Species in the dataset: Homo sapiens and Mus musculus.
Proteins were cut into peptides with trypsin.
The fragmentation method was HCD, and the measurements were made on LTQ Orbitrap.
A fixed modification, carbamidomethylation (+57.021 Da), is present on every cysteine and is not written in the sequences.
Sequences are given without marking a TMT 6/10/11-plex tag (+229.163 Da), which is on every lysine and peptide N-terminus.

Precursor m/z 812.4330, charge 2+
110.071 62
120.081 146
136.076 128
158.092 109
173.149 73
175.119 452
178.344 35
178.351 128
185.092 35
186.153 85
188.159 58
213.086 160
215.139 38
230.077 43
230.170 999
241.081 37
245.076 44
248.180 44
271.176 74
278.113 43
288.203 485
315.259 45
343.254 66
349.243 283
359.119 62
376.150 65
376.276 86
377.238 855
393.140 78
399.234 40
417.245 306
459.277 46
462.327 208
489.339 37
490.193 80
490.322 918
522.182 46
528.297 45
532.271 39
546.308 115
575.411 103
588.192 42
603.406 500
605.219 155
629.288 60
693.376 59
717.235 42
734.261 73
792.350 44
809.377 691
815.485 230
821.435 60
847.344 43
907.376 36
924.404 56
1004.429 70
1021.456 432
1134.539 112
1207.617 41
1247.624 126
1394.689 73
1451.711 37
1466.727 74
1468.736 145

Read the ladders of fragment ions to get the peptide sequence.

The precursor at m/z 812.4330, charge 2+, has a neutral mass of 1622.851 Da.

Stepping through the y ions from the C-terminus, beginning from water plus a proton (19.018):
y1 175.119: +156.101 = R
y2 288.203: +113.084 = L/I
y3 417.245: +129.042 = E
y4 532.271: +115.026 = D
y6 809.377: +277.106 = a mass that would fit N + Y
y7 924.404: +115.027 = D
y8 1021.456: +97.052 = P
y9 1134.539: +113.083 = L/I
y10 1247.624: +113.085 = L/I
Spacing between the final y ion and MH+: 376.23 = F with the terminal +229.16

b series from the N-terminal end, starting value H+ (1.007):
b1 377.238: +376.231 = F with the terminal +229.16
b2 490.322: +113.084 = L/I
b3 603.406: +113.084 = L/I
b5 815.485: +212.079 = a mass that would fit D + P
b(n) 1207.617: +392.132 = a gap (residues unknown)
From the final b ion to the whole peptide (MH+ minus water): 398.23 = a gap (residues unknown)

Combined: FLLPD{277.106}DELR. These steps give only the mass of each gap. Leu and Ile weigh the same, so both are written L.

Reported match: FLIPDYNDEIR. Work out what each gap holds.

The gap of 277.106 is YN, calculated 277.106.
Its calculated mass is 1622.851 Da, and the precursor gives 1622.851.

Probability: 99%
Explained peaks:
175.119: y1 +R
288.203: y2 +I
417.245: y3 +E
532.271: y4 +D
809.377: y6 +YN
924.404: y7 +D
1021.456: y8 +P
1134.539: y9 +I
1247.624: y10 +L
377.238: b1 +F
490.322: b2 +L
603.406: b3 +I
815.485: b5 +PD
1207.617: b8 +YND
158.092: y1-NH3
271.176: y2-NH3
399.234: y3-H2O
629.288: y5-NH3
792.350: y6-NH3
907.376: y7-NH3
1004.429: y8-NH3
349.243: a1
462.327: a2
575.411: a3
185.092: PD-CO internal
213.086: PD internal
230.077: ND internal
245.076: DE internal
278.113: YN internal
359.119: NDE internal
376.150: PDY internal
393.140: DYN internal
490.193: PDYN internal
522.182: YNDE internal
605.219: PDYND internal
734.261: PDYNDE internal
120.081: immonium F
136.076: immonium Y
230.170: cleaved tag